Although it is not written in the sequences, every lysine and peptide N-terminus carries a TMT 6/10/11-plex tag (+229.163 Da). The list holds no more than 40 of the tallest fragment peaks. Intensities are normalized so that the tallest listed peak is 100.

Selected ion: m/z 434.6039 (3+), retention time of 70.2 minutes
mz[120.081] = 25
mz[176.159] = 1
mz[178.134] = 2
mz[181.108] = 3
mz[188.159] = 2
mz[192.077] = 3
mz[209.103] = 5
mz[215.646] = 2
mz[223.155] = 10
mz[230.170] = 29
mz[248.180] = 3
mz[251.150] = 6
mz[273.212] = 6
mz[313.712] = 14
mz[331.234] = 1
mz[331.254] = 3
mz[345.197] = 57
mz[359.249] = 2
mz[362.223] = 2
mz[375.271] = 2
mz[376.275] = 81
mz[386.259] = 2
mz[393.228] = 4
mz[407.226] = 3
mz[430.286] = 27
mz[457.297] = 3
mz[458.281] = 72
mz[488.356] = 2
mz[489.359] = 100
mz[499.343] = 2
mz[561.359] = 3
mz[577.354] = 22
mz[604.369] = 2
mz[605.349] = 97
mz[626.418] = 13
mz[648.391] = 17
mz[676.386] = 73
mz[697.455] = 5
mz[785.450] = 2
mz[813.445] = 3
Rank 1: DIFAHLK
Reliability: very high
Precursor error: -0.8 ppm; Backbone bonds with an ion: 6 of 6; Protein match: Carboxylic ester hydrolase (alpha-Est8, Q8MRB9); Residues: 278-284
Labelled peaks: 376.275 -> y1; 489.359 -> y2; 626.418 -> y3; 313.712 -> y3^2+; 697.455 -> y4; 345.197 -> b1; 458.281 -> b2; 605.349 -> b3; 676.386 -> b4; 813.445 -> b5; 407.226 -> b5^2+; 359.249 -> y1-NH3; 430.286 -> a2; 577.354 -> a3; 648.391 -> a4; 785.450 -> a5; 181.108 -> int(AH-CO); 209.103 -> int(AH); 223.155 -> int(HL-CO); 251.150 -> int(HL); 120.081 -> immonium F; 230.170 -> whole tag

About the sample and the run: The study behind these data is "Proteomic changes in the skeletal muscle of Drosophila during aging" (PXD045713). The biological source of the sample is Drosophila melanogaster. Conditions of this sample: run type: fraction series; strain: w1118; material: thorax (skeletal muscle), male; mixed conditions: age 1 week and 8 weeks; fraction: 7. The proteins underwent trypsin digestion. These are HCD spectra acquired on Orbitrap Fusion.